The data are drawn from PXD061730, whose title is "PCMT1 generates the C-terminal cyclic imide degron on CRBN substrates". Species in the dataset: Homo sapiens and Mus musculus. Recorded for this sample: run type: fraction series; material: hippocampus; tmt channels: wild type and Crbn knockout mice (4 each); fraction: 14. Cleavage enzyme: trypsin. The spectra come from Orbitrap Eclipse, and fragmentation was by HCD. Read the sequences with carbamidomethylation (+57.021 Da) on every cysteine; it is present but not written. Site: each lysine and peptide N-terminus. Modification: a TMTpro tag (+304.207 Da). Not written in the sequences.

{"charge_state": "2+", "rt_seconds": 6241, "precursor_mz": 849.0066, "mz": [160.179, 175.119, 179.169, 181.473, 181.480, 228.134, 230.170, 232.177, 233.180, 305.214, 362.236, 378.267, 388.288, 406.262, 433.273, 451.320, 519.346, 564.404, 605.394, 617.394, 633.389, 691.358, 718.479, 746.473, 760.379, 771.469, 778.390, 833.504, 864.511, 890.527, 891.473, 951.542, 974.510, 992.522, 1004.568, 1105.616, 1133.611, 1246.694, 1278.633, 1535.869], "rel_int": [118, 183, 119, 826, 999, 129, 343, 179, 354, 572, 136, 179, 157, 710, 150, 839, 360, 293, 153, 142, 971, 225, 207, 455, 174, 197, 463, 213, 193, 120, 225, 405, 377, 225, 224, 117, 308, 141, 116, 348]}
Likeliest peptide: TLNLSGNELK
Confidence: 0.99
Modifications: only the fixed ones
Elemental formula: C62[13C]14H131N15[15N]4O23
Protein: Nuclear RNA export factor 1 (Nxf1, Q99JX7)
Location: 294-303
Observed mass: 1695.999 Da
Annotation:
| m/z | ion |
|---|---|
| 228.134 | internal LN |
| 305.214 | tag ion |
| 378.267 | a1 |
| 406.262 | b1 |
| 451.320 | y1 |
| 519.346 | b2 |
| 564.404 | y2 |
| 605.394 | a3 |
| 633.389 | b3 |
| 718.479 | a4 |
| 746.473 | b4 |
| 833.504 | b5 |
| 864.511 | y5 |
| 890.527 | b6 |
| 951.542 | y6 |
| 1004.568 | b7 |
| 1105.616 | a8 |
| 1133.611 | b8 |
| 1246.694 | b9 |